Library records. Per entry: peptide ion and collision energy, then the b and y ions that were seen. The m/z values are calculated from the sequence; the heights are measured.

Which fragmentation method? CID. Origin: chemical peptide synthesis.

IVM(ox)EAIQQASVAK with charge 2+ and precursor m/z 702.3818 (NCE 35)
213.160	2	b2
218.150	15	y2
317.218	19	y3
360.195	19	b3
404.250	67	y4
458.267	2	y9²⁺
475.287	35	y5
489.238	13	b4
522.788	1	y10²⁺
560.275	53	b5
596.306	76	y11²⁺
603.346	49	y6
645.840	17	y12²⁺
673.359	66	b6
731.405	100	y7
801.417	24	b7
844.489	88	y8
915.526	47	y9
929.476	20	b8
1000.513	58	b9
1044.568	50	y10
1087.545	20	b10
1186.614	16	b11
1191.604	20	y11
1257.651	21	b12

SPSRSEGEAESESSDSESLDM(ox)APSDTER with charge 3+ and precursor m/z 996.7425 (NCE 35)
405.209	6	y3
428.225	1	b4
519.214	1	y9²⁺
520.236	4	y4
575.756	2	y10²⁺
607.268	3	y5
619.272	2	y11²⁺
623.763	2	b12²⁺
644.300	5	b6
667.279	2	b13²⁺
701.321	2	b7
704.321	100	y6
727.309	4	y13²⁺
768.308	9	b15²⁺
775.358	38	y7
811.824	6	b16²⁺
828.339	3	y15²⁺
830.364	6	b8
871.855	7	y16²⁺
876.346	20	b17²⁺
901.401	7	b9
919.862	9	b18²⁺
922.393	18	y8
936.376	2	y17²⁺
976.404	24	b19²⁺
979.892	7	y18²⁺
1030.444	14	b10
1033.917	23	b20²⁺
1037.420	42	y9
1044.413	2	y19²⁺
1107.435	26	b21²⁺
1117.476	4	b11
1142.953	61	b22²⁺
1144.453	26	y21²⁺
1150.505	10	y10
1172.964	2	y22²⁺
1191.480	3	b23²⁺
1234.996	4	b24²⁺
1237.536	22	y11
1246.518	9	b12
1281.001	1	y24²⁺
1292.509	13	b25²⁺
1333.550	4	b13
1343.033	4	b26²⁺
1366.579	3	y12
1407.554	6	b27²⁺
1420.582	2	b14
1453.611	4	y13
1535.609	3	b15
1568.638	2	y14
1622.641	1	b16
1655.670	1	y15
1742.702	2	y16
1751.684	3	b17

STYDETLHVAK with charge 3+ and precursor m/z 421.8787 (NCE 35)
189.087	9	b2
334.708	2	y6²⁺
399.229	2	y7²⁺
454.277	1	y4
456.743	7	y8²⁺
538.275	100	y9²⁺
559.262	1	b10²⁺
588.798	2	y10²⁺

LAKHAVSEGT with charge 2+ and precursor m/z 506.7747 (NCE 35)
177.087	4	y2
185.128	5	b2
306.130	3	y3
310.698	1	b6²⁺
313.223	4	b3
354.214	5	b7²⁺
393.162	28	y4
414.714	27	y8²⁺
418.735	61	b8²⁺
447.246	61	b9²⁺
450.282	22	b4
492.230	24	y5
521.319	20	b5
563.267	5	y6
620.388	100	b6
700.326	48	y7
707.420	18	b7
828.421	19	y8
836.462	18	b8
893.484	9	b9
899.458	4	y9